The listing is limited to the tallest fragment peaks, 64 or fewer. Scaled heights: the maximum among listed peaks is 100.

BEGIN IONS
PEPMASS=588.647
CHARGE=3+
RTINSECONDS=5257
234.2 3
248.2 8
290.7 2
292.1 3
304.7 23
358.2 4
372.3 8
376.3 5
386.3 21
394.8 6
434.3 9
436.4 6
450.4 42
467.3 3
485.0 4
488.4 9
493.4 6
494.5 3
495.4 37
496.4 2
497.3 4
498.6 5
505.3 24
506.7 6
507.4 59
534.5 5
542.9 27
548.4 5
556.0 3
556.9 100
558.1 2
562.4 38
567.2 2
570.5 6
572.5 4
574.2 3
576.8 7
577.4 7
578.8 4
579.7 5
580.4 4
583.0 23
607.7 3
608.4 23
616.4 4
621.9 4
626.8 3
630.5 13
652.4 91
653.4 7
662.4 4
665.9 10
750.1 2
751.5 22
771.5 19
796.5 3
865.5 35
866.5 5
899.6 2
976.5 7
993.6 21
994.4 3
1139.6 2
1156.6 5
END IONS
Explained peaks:
b8²⁺ 556.9
y5 652.4
b7²⁺ 507.4
b6²⁺ 450.4
b3 495.4
y7 865.5
y4 505.3
parent-H2O³⁺ 583.0
b4 608.4
b4²⁺ 304.7
y6 751.5
y8 993.6
b5²⁺ 386.3
b5 771.5
b9²⁺ 630.5
b10²⁺ 665.9
y3 434.3
y8-H2O²⁺ or y4-NH3 488.4
b3²⁺ 248.2
y5 M+1 653.4
y8-NH3 976.5
y9 1156.6
y6²⁺ 376.3
y7 M+1 866.5
y8²⁺ 497.3
y9²⁺ 578.8
b2 358.2
a4 580.4
a3 467.3
y8 M+1 994.4
y9-NH3 1139.6
b6 899.6
b3 M+1 496.4
Suggested sequence: [TMT6plex]-GAHLYQNVFAC[Carbamidomethyl]VR - very high, 99%
Theoretical neutral mass: 1762.9140 Da | Share of listed intensity explained: 77% | Cleavages seen: 9 of 12 | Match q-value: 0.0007 | Protein's organism: Homo sapiens | Neutral mass: 1762.919 Da | Termini: one end was not made by the enzyme

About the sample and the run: The sample was prepared from Homo sapiens. Experimental condition: run type: fraction series; strain: Jurkat; material: cells; health: T-cell acute lymphoblastic leukemia cell line; time: 4 hours; tmt channels: vehicle (DMSO) x3, ALV1 1 µM, ALV2 1 µM; fraction: 17. The digesting enzyme was trypsin. The measurements used Orbitrap Fusion Lumos as the mass spectrometer and CID for fragmentation. Expect fragment mass errors of up to 0.5 m/z.